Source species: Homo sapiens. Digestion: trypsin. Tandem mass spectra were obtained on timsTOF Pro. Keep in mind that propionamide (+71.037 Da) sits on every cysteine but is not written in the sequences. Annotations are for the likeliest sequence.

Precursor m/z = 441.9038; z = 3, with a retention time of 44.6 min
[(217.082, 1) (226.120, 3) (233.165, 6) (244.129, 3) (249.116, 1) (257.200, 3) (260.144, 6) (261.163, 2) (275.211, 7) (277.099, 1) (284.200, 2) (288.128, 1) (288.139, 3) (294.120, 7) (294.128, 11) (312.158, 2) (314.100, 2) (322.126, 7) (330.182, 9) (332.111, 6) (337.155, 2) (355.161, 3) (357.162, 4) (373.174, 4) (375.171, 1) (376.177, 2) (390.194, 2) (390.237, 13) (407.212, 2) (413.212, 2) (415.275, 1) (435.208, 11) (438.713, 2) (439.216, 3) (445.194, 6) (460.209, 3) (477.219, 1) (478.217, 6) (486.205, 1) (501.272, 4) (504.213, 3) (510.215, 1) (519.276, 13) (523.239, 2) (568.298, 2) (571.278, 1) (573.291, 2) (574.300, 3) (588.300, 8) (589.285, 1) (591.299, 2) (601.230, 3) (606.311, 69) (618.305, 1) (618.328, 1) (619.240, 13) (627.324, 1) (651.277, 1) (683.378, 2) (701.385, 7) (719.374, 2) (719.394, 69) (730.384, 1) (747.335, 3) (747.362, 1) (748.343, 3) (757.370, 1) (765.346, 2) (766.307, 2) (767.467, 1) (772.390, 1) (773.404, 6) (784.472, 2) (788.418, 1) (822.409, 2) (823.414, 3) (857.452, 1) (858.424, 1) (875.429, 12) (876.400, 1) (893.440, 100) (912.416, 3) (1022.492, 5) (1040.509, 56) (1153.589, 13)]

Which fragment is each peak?
ion	m/z
y2 +KK	275.211
y3 +D	390.237
y4 +E	519.276
y4²⁺	260.144
y5 +S	606.311
y6 +L	719.394
y7 +C	893.440
y8 +F	1040.509
y9 +L	1153.589
b3 +AVL	284.200
y2-H2O	257.200
y4-H2O	501.272
y5-H2O	588.300
y5-NH3	589.285
y6-H2O	701.385
y7-H2O	875.429
y7-NH3	876.400
y7-NH3²⁺	438.713
y8-H2O	1022.492
y9-H2O²⁺	568.298
y10-NH3²⁺	618.328
int(SE)	217.082
int(DK)	244.129
int(CL)	288.139
int(SED-H2O)	314.100
int(SED)	332.111
int(EDK-H2O)	355.161
int(CLS-H2O)	357.162
int(EDK)	373.174
int(CLS)	375.171
int(LFC)	435.208
int(LSED)	445.194
int(CLSE)	504.213

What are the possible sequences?
AVLFCLSEDKK
ID confidence: high, 99%
Next best: -

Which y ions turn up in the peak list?
y2, y3, y4, y5, y6, y7, y8 and y9.